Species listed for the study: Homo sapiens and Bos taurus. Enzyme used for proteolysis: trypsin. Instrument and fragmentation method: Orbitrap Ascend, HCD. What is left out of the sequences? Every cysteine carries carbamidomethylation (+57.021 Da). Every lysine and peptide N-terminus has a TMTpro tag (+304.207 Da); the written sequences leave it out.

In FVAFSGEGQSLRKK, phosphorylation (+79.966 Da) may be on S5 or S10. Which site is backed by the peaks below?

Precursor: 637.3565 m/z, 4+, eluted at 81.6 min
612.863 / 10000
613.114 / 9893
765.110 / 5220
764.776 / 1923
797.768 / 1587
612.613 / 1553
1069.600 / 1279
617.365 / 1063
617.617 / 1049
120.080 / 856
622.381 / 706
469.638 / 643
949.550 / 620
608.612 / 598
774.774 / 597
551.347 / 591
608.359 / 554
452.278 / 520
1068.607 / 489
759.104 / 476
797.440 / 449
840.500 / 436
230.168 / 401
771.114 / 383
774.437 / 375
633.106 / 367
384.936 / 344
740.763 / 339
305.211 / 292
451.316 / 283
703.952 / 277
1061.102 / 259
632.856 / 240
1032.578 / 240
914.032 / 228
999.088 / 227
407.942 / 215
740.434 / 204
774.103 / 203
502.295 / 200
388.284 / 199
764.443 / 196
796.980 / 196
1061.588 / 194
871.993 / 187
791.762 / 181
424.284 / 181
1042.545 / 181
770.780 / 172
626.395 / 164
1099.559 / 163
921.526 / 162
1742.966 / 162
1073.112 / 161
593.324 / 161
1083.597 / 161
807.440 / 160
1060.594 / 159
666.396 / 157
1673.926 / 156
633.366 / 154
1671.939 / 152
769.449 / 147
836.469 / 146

The peptide is FVAFSGEGQS(+79.97)LRKK; the site is S10. Looking at y7^3+ at 502.295, b7 at 1042.545 and b8 at 1099.559, the match is with S10, not with S5.

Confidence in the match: very high
Peak identities: Imm-F 120.08, cleaved tag 305.21, y4^3+ 384.94, a1 424.28, y1 451.32, b1 452.28, y7^3+ 502.30, b2 551.35, y10^3+ 593.32, prec-H3PO4^4+ 612.86, prec-H3PO4^4+ 13C 613.11, b3 622.38, prec-H2O^4+ 632.86, prec-NH3^4+ 633.11, y7-H3PO4^2+ 703.95, b4 769.45, y9-H3PO4^2+ 796.98, y10-H3PO4^2+ 840.50, y11-H3PO4^2+ 914.03, y12-H3PO4^2+ 949.55, y13-H3PO4^2+ 999.09, b7 1042.55, b8 1099.56